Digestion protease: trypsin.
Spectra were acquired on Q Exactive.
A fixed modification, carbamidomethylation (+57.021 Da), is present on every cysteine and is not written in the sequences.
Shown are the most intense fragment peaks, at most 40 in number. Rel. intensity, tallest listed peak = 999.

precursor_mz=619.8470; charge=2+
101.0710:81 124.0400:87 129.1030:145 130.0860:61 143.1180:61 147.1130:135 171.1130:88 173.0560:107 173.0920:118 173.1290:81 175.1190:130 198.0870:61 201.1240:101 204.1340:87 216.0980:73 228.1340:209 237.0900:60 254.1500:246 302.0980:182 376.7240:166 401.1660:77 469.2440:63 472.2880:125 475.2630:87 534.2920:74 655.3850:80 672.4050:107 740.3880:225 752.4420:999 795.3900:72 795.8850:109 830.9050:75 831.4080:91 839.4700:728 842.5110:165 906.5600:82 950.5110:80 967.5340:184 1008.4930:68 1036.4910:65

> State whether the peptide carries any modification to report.
No.

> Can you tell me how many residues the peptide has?
Number of residues: 12.

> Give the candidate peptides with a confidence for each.
ATVQSPGPVNLR
How sure: 99%
Competing matches: none close

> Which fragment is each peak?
{"101.0710": "imm. Q", "173.0920": "b2", "173.1290": "int. TV-28", "175.1190": "y1", "198.0870": "int. QS-18", "201.1240": "int. TV", "216.0980": "int. QS", "228.1340": "int. VQ", "254.1500": "b3-18", "376.7240": "y7^2", "469.2440": "b5-18", "475.2630": "y9-18^2", "655.3850": "y6", "752.4420": "y7", "839.4700": "y8", "950.5110": "y9-17", "967.5340": "y9"}

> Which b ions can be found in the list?
b2.

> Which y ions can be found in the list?
y1, y6, y7, y8 and y9.

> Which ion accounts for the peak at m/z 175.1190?
The annotation at m/z 175.1190 is y1, which stands for the last residue (R), charge 1+.